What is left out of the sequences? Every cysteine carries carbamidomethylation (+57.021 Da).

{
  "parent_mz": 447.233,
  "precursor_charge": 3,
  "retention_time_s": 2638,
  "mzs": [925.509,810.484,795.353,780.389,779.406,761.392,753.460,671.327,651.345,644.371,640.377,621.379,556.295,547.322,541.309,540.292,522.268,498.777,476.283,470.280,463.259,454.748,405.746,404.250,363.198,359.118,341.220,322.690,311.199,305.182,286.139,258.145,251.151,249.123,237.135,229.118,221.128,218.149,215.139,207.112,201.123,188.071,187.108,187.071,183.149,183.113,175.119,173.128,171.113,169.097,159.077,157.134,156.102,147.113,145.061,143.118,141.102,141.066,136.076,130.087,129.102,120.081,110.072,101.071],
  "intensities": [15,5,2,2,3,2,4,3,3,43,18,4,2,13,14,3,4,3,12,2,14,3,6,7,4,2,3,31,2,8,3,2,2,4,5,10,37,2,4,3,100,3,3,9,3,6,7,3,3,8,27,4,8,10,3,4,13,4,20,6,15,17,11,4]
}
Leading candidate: DIDAN[Deamidated]GIVHVSAK (99%)
Chemical formula: C57H94N16O21
Monoisotopic mass: 1338.6779 Da
Explained intensity: 43%
Cleavages seen: 11 of 12
Order not fixed by the main ion series: D1-I2
Fragment annotation: y1 = 147.113 | y2 = 218.149 | y3 = 305.182 | y4 = 404.250 | y5 = 541.309 | y6 = 640.377 | y7 = 753.460 | y8 = 810.484 | y8^2 = 405.746 | y9 = 925.509 | y9^2 = 463.259 | y10^2 = 498.777 | y11^2 = 556.295 | b2 = 229.118 | y1-H2O = 129.102 | y1-NH3 = 130.087 | y9-NH3^2 = 454.748 | a2 = 201.123 | internal VSA = 258.145 | internal N[Deamidated]GI = 286.139 | internal DAN[Deamidated]G = 359.118 | immonium H = 110.072

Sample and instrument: Sample species: Homo sapiens. Recorded for this sample: material: lung tissue; clinical group: lung adenocarcinoma tumor; method: nanoLC-MS/MS, Q Exactive Plus, data-dependent, label-free. Fragmentation mode: HCD.